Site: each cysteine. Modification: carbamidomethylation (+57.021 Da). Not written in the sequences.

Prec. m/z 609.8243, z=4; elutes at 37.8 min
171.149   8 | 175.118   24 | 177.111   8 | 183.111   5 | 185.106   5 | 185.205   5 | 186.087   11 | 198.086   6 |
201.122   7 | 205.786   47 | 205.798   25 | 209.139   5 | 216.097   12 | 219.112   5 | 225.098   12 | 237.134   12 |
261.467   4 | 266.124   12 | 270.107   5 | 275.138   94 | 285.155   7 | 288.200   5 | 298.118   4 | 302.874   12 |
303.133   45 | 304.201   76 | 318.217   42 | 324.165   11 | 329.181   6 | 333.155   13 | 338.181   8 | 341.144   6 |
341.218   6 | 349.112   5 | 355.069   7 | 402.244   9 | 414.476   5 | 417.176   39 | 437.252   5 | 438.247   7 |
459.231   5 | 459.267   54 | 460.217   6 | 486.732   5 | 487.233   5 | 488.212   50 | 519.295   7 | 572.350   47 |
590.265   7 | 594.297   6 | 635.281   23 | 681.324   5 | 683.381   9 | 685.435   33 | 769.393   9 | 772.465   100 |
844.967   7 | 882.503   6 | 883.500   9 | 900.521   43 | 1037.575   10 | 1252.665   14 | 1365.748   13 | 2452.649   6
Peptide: [+26.0157]-FENAFLSHVISQHQSLLGNIR (0.90)
Modified residues: an acetaldehyde adduct on the N-terminus
Monoisotopic mass: 2435.2710 Da
Error: -1.2 ppm
Explained intensity: 72%
Backbone bonds with an ion: 17 of 20
From protein: ATP synthase F(1) complex subunit alpha, mitochondrial (Atp5f1a, Q03265)
Protein's organism: Mus musculus
Peak labels: 175.118 = y1, 183.111 = internal-LS-H2O, 186.087 = internal-NA, 198.086 = internal-SQ-H2O, 201.122 = internal-LS, 209.139 = internal-HV-CO, 216.097 = internal-SQ, 219.112 = internal-AF, 225.098 = internal-SH, 237.134 = internal-HV, 266.124 = internal-QH, 275.138 = a2, 285.155 = internal-LGN, 288.200 = y2, 303.133 = b2, 324.165 = internal-SHV, 329.181 = internal-ISQ, 333.155 = internal-NAF, 338.181 = internal-LSH, 402.244 = y3, 417.176 = b3, 437.252 = internal-LSHV, 459.267 = y4, 460.217 = a4, 486.732 = b8++, 487.233 = b8++ isotope, 488.212 = b4, 519.295 = y9++, 572.350 = y5, 635.281 = b5, 683.381 = y12++, 685.435 = y6, 772.465 = y7, 844.967 = y15++, 882.503 = y8-H2O, 883.500 = y8-NH3, 900.521 = y8, 1037.575 = y9, 1252.665 = y11, 1365.748 = y12

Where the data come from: The sample analysed here came from Mus musculus. Experimental condition: genotype: wild type; treatment: IgG control pull-down. The protease used was trypsin. Measured on Q Exactive (HCD).